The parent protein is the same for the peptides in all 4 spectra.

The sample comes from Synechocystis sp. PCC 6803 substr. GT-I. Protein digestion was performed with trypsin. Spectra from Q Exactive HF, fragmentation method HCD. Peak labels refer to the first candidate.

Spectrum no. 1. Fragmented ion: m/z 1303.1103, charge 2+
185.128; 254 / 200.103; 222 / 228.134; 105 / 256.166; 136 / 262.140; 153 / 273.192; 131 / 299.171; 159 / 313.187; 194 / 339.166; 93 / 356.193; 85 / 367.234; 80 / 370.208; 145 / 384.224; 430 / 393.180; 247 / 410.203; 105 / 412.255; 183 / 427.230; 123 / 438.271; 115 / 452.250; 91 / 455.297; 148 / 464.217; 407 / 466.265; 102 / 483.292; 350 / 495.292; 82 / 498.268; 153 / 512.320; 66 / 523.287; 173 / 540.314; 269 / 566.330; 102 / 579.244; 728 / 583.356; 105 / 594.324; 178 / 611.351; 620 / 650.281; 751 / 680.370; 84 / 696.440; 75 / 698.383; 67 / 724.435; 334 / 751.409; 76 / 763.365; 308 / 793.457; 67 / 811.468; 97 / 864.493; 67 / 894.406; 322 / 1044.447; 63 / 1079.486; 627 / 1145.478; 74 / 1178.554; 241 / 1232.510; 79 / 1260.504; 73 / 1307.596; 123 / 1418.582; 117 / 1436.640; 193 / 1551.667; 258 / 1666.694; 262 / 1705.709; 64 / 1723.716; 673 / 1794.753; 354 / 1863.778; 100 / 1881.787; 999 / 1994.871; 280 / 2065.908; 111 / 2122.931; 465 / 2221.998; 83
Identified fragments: 1881.79 y18, 650.28 y6, 579.24 y5, 1723.72 y16, 1079.49 y10, 611.35 b7, 2122.93 y21, 384.22 b4, 464.22 y4, 1794.75 y17, 483.29 b5, 724.44 b8, 894.41 y8, 763.37 y7, 1994.87 y19, 540.31 b6, 1666.69 y15, 1551.67 y14, 185.13 b2, 393.18 y3, 1178.55 y11, 200.10 internal AQ, 313.19 internal IAQ, 1436.64 y13, 412.26 internal IAQV, 594.32 b7-17, 523.29 b6-17, 299.17 internal AQV, 262.14 y2, 455.30 a5, 256.17 b3, 1307.60 y12, 2065.91 y20, 583.36 a7, 228.13 internal QV, 466.27 b5-17, 1863.78 y18-18, 811.47 b9, 356.19 internal AQVG, 2222.00 y22, 696.44 a8, 864.49 b10-18, 793.46 b9-18, 512.32 a6, 1705.71 y16-18
Top candidate: AIAQVGAISAGN(+0.98)DEEVGQMIAN(+0.98)AMDK, probability 99%

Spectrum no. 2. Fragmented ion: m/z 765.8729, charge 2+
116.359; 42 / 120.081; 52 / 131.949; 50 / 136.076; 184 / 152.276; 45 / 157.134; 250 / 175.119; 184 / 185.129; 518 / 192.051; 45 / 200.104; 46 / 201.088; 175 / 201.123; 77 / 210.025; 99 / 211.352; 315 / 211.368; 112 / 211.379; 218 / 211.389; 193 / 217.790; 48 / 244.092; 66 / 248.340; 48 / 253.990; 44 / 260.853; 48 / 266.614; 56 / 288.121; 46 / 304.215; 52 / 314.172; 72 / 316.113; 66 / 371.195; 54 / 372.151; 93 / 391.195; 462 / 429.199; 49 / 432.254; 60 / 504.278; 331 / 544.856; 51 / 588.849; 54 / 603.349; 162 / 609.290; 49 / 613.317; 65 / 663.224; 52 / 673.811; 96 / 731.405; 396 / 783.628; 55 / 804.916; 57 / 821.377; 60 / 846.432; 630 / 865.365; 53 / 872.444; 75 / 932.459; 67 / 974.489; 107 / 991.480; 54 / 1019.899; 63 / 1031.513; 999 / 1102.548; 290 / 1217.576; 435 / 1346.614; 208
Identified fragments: 1031.51 y10, 846.43 y8, 185.13 b2, 391.20 y3, 1217.58 y12, 731.41 y7, 504.28 y4, 1102.55 y11, 157.13 a2, 1346.61 y13, 175.12 y1, 201.09 internal AE, 603.35 y5, 974.49 y9, 673.81 y13^2, 372.15 internal N(+0.98)AGQ, 201.12 internal IS, 314.17 b3, 316.11 internal AEN(+0.98), 244.09 internal QN(+0.98), 429.20 b4, 609.29 y12^2
Top candidate: IAEN(+0.98)AGQN(+0.98)GAVISER, probability 99%

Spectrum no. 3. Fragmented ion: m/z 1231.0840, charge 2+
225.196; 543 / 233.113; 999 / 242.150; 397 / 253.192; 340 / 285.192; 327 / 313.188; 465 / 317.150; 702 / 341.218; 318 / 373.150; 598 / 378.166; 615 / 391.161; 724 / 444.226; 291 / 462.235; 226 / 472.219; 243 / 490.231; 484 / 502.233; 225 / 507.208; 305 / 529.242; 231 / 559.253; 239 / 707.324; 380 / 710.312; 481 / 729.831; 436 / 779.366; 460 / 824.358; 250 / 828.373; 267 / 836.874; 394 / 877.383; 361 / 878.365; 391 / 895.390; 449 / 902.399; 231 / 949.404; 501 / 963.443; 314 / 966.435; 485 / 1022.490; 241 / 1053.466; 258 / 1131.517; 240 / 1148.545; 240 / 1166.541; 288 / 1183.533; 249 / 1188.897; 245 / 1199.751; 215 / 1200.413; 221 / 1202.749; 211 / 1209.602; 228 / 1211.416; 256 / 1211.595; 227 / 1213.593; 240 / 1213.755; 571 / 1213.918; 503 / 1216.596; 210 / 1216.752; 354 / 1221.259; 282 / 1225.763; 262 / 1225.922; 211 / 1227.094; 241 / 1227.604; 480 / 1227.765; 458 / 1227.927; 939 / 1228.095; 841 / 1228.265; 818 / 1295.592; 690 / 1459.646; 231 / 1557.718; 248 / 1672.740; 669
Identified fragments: 233.11 y2, 391.16 b3, 1295.59 b12, 1672.74 b15, 378.17 internal YVD, 373.15 b3-18, 949.40 b9-17, 966.44 b9, 490.23 b4, 710.31 b6, 313.19 internal LAAG, 895.39 b8, 242.15 internal AGI, 878.37 b8-17, 877.38 b8-18, 341.22 internal AGIV, 507.21 internal EYVD, 1166.54 b11, 1053.47 b10, 824.36 b7, 1557.72 b14, 472.22 b4-18, 1148.55 b11-18, 529.24 b5-18, 462.24 a4
Top candidate: EFNVGYNAASLEYVDMLAAGIVD, probability 99%

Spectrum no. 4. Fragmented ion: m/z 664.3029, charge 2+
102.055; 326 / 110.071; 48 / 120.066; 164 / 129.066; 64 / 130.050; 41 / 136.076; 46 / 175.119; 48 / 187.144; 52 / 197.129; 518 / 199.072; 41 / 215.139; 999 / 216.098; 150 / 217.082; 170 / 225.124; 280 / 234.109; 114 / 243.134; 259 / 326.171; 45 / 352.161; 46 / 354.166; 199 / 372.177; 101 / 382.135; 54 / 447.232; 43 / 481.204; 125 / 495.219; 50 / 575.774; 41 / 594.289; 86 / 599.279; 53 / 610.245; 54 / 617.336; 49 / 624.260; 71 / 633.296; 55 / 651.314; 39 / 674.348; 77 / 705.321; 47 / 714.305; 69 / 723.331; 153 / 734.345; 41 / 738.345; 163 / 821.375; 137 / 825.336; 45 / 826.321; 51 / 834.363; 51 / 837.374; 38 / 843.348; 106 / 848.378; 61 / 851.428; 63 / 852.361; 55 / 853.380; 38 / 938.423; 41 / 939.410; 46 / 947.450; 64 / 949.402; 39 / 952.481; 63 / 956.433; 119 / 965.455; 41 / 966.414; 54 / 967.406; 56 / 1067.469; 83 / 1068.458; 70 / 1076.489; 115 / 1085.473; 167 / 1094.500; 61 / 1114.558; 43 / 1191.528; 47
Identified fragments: 215.14 a2, 102.06 a1, 225.12 b2-18, 243.13 b2, 354.17 b3-18, 217.08 y2-17, 1085.47 y9, 120.07 y1, 216.10 y2-18, 481.20 internal EDHV, 956.43 y8, 1076.49 b9-18, 234.11 y2, 843.35 y7, 372.18 b3, 1067.47 y9-18, 1068.46 y9-17, 714.31 y6, 947.45 b8-18, 1094.50 b9, 848.38 b7-18, 382.14 internal EDH, 599.28 y5, 826.32 y7-17, 495.22 internal LEDH, 110.07 immonium H, 352.16 internal DHV, 939.41 y8-17, 825.34 y7-18, 938.42 y8-18, 965.46 b8
Top candidate: EIELEDHVENT, probability 99%

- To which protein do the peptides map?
  Chaperonin GroEL 1 (groEL1, Q05972).

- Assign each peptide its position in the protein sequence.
  EIELEDHVENT (58-68), AIAQVGAISAGNDEEVGQMIANAMDK (142-167), IAENAGQNGAVISER (454-468), EFNVGYNAASLEYVDMLAAGIVD (473-495).

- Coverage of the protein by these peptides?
  75/541 residues (14%).